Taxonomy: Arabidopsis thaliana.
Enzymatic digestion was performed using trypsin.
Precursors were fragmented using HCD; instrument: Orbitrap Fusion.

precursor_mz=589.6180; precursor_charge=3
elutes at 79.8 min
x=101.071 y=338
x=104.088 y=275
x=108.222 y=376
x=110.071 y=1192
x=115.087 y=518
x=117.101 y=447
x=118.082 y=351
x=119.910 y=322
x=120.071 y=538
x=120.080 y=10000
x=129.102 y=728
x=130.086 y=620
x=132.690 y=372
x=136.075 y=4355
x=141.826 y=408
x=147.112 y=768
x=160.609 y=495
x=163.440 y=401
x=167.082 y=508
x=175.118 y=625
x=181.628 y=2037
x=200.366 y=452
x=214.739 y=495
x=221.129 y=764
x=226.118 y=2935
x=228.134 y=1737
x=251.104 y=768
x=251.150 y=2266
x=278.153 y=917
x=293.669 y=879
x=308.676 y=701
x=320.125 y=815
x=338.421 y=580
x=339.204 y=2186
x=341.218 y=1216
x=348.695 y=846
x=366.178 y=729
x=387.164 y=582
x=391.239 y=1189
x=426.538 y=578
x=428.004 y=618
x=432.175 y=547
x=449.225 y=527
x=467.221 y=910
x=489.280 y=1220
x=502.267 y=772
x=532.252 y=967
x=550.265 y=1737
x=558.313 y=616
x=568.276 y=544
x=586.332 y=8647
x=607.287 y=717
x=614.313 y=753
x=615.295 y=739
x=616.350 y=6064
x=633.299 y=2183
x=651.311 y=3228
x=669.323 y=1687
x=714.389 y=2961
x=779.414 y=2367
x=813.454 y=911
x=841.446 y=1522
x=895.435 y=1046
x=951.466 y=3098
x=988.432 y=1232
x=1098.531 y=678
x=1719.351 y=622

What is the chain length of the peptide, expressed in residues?
Residue count: 15.

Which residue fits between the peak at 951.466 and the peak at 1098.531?
Between the peaks lies a gap of 147.065, matching phenylalanine (F), for which the residue mass is 147.068.

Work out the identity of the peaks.
101.071 immonium Q | 110.071 immonium H | 120.080 immonium F | 129.102 y(1)-H2O | 130.086 y(1)-NH3 | 136.075 immonium Y | 147.112 y(1) | 226.118 int. PQ | 251.150 b(2) | 278.153 y(2) | 308.676 y(5)++ | 320.125 int. FGD | 339.204 int. PQI | 366.178 b(3) | 391.239 y(3) | 467.221 b(4) | 502.267 y(4)-NH3 | 550.265 b(5)-H2O | 568.276 b(5) | 616.350 y(5) | 651.311 b(6)-H2O | 669.323 b(6) | 779.414 y(6) | 951.466 y(8) | 988.432 b(9) | 1098.531 y(9)

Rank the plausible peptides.
HLDTTTFGDYPQIMK
Confidence in the match: 0.99

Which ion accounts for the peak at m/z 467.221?
The peak at m/z 467.221 is assigned to b(4), which represents the first 4 residues (HLDT), charge 1+.

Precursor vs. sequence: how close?
Taking 589.6188 as the calculated m/z, the error equals -1.3 ppm.

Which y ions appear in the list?
y1, y2, y3, y5, y6, y8 and y9.